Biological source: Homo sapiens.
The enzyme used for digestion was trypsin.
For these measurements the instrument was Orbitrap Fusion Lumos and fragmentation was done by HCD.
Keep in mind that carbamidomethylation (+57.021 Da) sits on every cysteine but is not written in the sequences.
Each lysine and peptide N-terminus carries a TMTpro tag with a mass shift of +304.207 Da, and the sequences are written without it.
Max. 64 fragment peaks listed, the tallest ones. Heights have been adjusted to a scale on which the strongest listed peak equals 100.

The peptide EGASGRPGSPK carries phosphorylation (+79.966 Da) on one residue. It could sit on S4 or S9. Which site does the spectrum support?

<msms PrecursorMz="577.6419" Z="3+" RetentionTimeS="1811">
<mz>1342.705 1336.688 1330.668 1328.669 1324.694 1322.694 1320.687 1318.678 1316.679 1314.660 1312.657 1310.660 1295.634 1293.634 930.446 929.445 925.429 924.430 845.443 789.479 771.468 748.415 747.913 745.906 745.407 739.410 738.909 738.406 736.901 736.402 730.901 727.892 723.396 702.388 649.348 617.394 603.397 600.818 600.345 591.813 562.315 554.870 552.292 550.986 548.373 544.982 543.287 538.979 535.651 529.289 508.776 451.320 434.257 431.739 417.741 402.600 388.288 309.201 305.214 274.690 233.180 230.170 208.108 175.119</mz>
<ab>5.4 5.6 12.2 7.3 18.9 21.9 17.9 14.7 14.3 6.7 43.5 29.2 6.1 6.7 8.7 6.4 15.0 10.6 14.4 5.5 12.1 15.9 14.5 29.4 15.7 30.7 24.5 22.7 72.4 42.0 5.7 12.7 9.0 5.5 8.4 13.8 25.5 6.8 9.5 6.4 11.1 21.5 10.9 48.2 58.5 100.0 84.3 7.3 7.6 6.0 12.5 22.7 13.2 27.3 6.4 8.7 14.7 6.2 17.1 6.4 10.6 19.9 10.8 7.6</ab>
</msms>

ion(s): b6++ at 431.739, b8++ at 508.776 and b4 at 649.348 | fits: S9 | does not fit: S4. With the modification at S9, the peptide reads EGASGRPGS(ph)PK.

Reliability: very high, 99%
Assigned peaks: y1 = 451.32, y2 = 548.37, y2++ = 274.69, b1 = 434.26, b3 = 562.32, b4 = 649.35, b6++ = 431.74, b8++ = 508.78, y3-H3PO4 = 617.39, y3-H3PO4++ = 309.20, y5-H3PO4 = 771.47, y10-H3PO4++ = 600.35, b6-NH3 = 845.44, b9-H3PO4++ = 543.29, b10-H3PO4++ = 591.81, precursor-H3PO4+++ = 544.98, intact tag = 305.21